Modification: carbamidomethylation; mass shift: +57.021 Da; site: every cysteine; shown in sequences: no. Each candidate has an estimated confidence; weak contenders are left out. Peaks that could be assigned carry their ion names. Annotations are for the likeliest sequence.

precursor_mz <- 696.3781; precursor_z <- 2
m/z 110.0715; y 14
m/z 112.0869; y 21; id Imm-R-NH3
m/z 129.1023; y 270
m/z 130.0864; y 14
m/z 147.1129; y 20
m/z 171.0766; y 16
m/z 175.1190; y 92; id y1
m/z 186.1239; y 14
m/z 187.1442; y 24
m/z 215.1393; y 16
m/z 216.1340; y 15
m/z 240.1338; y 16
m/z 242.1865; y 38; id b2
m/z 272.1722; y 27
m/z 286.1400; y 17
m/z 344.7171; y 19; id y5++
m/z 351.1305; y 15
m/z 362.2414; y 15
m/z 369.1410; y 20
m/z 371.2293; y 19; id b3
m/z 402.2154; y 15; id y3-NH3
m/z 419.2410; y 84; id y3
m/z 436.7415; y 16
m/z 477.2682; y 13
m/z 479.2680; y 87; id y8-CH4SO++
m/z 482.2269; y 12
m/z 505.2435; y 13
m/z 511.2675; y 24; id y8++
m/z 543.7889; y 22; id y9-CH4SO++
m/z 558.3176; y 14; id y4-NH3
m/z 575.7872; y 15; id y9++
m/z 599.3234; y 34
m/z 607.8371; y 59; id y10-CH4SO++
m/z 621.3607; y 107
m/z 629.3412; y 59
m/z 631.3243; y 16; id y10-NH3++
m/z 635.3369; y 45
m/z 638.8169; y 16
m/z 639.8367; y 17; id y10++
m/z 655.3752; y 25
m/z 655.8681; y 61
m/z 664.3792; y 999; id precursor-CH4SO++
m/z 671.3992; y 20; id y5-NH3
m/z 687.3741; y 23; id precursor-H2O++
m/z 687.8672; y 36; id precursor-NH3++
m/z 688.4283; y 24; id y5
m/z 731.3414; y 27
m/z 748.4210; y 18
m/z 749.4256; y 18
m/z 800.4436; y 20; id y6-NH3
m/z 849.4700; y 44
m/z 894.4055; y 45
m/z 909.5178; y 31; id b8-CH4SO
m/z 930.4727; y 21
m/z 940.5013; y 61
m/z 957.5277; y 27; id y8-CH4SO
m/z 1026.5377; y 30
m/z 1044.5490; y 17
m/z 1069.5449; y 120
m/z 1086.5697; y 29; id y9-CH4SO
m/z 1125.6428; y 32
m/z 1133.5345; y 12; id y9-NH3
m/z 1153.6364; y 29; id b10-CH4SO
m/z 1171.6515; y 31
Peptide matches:
* LKEGM(+15.99)ELRPFR - 0.99
Modified residues: oxidation on M5
Monoisotopic mass: 1390.7391 Da
Precursor mass error: +1.8 ppm
Intensity explained: 57%
Backbone bonds with an ion: 6 of 10
Measured neutral mass: 1390.742 Da

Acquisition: Biological source: Borreliella burgdorferi. Sample details: run type: fraction series; strain: B31-5A4; extract: total proteome, high pH reversed-phase fractionation; fraction: fraction 12.